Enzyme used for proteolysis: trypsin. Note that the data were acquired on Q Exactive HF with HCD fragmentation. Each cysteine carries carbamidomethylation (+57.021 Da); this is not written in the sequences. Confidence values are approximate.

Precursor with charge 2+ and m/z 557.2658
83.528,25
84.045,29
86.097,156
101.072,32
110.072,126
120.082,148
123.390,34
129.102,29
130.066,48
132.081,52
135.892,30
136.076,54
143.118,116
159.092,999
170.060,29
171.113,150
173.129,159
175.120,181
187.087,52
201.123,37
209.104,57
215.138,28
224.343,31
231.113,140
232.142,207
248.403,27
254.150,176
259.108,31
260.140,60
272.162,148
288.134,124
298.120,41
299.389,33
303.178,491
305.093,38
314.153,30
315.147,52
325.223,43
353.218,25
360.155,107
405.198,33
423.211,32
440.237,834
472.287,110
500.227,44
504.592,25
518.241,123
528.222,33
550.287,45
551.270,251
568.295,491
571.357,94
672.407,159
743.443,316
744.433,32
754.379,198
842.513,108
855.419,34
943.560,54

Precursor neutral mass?
1112.517 Da = 2 × (m/z − 1.00728).

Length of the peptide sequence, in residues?
9 residues in total.

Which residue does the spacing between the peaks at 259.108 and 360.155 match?
The peaks are 101.047 apart, matching threonine (T) with residue mass 101.048.

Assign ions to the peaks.
175.120 y1 +R, 232.142 y2 +G, 303.178 y3 +A, 440.237 y4 +H, 568.295 y5 +Q, 754.379 y6 +W, 855.419 y7 +T, 259.108 b2 +(pyro)-QF, 360.155 b3 +T, 423.211 y4-NH3, 551.270 y5-NH3, 528.222 b4-H2O, 84.045 a1, 231.113 a2, 209.104 internal HA, 260.140 internal TW-CO, 288.134 internal TW, 315.147 internal WQ, 101.072 imm(Q), 110.072 imm(H), 120.082 imm(F), 159.092 imm(W)

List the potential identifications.
1. (pyro)-QFTWQHAGR: almost certain, 99%

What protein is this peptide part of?
Mitochondrial outer membrane protein OM14 C-terminal domain-containing protein (SMACR_05635, A0A8S8ZIN9), residues 151 to 159.